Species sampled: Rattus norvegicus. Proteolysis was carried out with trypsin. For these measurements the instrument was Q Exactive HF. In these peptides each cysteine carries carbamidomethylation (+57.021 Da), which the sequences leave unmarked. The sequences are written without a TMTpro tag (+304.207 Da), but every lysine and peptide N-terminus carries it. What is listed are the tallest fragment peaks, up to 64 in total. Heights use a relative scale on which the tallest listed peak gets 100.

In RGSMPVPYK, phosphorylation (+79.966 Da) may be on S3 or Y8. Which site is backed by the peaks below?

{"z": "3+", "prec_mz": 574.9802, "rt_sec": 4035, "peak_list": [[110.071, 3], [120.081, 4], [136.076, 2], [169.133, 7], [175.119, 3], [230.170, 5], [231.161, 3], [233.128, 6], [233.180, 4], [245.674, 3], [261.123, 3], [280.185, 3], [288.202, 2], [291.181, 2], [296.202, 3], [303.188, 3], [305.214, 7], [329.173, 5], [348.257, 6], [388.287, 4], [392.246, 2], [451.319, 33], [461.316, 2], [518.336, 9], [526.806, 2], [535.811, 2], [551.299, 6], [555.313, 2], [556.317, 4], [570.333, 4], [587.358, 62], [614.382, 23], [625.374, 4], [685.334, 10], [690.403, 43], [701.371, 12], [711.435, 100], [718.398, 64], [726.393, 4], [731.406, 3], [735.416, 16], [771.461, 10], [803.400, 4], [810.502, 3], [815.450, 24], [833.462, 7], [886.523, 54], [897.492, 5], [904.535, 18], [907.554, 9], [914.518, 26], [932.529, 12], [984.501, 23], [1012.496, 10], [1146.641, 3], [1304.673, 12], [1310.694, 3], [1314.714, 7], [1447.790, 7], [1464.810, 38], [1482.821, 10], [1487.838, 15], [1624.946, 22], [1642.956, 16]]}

S3 fits y2 at 614.382, b3 at 685.334 and y3 at 711.435; the alternative, Y8, fails to. The modification is placed on S3, which gives RGS[Phospho]MPVPYK.

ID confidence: confident, 99%
Labelled peaks: 451.319 is y1, 614.382 is y2, 711.435 is y3, 810.502 is y4, 907.554 is y5, 461.316 is b1, 231.161 is b1(2+), 518.336 is b2, 685.334 is b3, 1012.496 is b6, 587.358 is b3-H3PO4, 718.398 is b4-H3PO4, 815.450 is b5-H3PO4, 914.518 is b6-H3PO4, 984.501 is a6, 233.128 is internal-PY-CO, 261.123 is internal-PY, 136.076 is Y immonium, 305.214 is intact tag